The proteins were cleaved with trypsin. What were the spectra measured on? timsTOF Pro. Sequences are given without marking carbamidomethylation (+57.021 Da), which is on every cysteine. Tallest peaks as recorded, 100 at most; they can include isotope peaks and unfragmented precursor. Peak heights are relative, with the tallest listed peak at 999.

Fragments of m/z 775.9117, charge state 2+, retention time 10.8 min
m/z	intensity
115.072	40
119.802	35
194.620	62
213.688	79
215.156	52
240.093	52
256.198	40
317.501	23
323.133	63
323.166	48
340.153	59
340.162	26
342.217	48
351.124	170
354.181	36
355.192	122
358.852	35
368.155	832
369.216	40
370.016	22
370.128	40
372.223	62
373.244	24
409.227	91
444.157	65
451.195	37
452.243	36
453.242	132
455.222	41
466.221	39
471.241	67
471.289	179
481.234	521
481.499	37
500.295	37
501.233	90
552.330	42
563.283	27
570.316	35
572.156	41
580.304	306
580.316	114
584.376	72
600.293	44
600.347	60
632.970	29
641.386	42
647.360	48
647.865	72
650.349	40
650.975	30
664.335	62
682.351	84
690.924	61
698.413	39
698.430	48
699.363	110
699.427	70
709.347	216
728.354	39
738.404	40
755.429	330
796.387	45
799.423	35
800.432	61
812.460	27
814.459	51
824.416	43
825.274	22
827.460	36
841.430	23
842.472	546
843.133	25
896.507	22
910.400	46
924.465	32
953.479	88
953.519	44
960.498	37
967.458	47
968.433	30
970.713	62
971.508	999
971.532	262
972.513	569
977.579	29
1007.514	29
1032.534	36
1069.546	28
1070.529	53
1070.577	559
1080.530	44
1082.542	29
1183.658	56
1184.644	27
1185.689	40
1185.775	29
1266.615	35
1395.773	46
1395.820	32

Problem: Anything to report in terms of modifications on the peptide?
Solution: Yes, record cyclisation to pyroglutamate on the N-terminus.

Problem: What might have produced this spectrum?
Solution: [Gln->pyro-Glu]-QVQLQESGGGLVQPK (prob. 99%)

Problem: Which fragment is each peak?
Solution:
* 355.192 = y3-NH3
* 372.223 = y3
* 452.243 = b4
* 471.289 = y4
* 563.283 = b5-NH3
* 580.304 = b5
* 584.376 = y5
* 641.386 = y6
* 698.413 = y7
* 709.347 = b6
* 738.404 = y8-NH3
* 755.429 = y8
* 796.387 = b7
* 842.472 = y9
* 953.519 = y10-H2O
* 967.458 = b10
* 971.508 = y10
* 972.513 = y10 isotope
* 1080.530 = b11
* 1082.542 = y11-NH3

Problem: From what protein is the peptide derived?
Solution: McAB 0.1C3 mmunoglobulin heavy chain (A2J1C8), residues 1 to 15.

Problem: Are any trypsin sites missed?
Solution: No missed sites.

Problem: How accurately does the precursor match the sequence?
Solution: Referenced to the computed m/z of 775.9123, the error is -0.8 ppm.

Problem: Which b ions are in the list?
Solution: b4, b5, b6, b7, b10 and b11.